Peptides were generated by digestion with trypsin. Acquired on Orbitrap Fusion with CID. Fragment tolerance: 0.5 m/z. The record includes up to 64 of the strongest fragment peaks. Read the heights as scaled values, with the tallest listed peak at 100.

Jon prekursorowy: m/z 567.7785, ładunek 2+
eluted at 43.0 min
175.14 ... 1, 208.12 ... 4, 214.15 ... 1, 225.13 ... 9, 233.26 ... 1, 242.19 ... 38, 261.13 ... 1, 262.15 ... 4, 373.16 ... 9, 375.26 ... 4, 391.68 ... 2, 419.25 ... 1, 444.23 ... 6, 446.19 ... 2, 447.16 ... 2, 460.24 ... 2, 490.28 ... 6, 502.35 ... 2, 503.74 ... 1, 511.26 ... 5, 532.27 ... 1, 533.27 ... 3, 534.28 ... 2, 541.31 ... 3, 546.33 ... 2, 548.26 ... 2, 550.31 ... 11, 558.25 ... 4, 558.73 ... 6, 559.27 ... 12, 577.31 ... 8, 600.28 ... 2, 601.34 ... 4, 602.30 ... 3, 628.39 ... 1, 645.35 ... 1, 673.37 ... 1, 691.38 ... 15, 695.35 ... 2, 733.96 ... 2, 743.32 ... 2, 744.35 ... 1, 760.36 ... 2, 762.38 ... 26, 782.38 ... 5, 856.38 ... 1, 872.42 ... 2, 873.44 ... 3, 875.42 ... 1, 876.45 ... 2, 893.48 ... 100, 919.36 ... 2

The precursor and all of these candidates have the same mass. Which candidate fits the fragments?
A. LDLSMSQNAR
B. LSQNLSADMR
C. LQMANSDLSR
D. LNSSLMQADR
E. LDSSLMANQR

Option C. Counting the matched b and y ions gives 2 for A, 2 for B, 17 for C, 2 for D and 2 for E.

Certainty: 99%
Matched peaks: 262.15 is y2, 375.26 is y3, 490.28 is y4, 577.31 is y5, 691.38 is y6, 762.38 is y7, 893.48 is y8, 511.26 is y9 2+, 242.19 is b2, 373.16 is b3, 444.23 is b4, 558.25 is b5, 760.36 is b7, 873.44 is b8, 225.13 is b2-NH3, 541.31 is b5-NH3, 558.73 is precursor-H2O 2+